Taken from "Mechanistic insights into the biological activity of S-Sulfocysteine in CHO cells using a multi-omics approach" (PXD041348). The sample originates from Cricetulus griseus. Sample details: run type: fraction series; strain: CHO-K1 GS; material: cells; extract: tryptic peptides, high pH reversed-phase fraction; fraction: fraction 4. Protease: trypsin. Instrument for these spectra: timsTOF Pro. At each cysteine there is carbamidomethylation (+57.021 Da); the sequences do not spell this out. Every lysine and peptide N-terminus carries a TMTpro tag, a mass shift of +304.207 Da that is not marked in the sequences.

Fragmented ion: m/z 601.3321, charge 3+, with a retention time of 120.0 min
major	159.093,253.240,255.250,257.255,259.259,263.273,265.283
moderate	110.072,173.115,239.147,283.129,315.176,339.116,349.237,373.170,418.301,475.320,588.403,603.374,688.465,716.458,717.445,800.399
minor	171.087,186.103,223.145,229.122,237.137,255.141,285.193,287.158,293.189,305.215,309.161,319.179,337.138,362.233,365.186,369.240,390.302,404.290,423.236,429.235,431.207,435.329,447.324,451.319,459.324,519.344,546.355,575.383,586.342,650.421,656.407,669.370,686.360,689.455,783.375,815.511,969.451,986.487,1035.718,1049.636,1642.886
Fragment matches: 686.360 = y6, 800.399 = y7, 986.487 = y8, 362.233 = b1, 475.320 = b2, 588.403 = b3, 717.445 = b4, 255.141 = y2-NH3, 783.375 = y7-NH3, 969.451 = y8-NH3, 447.324 = a2, 689.455 = a4, 159.093 = imm(W), 305.215 = cleaved tag
First choice: GILEVWNTQQGPR
ID confidence: probable, 90%
PTMs: only the fixed ones; Calculated mass: 1800.9807 Da; Precursor error: -3.5 ppm; Intensity explained: 13%; Backbone bonds with an ion: 7 of 12; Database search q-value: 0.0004; Measured neutral mass: 1800.974 Da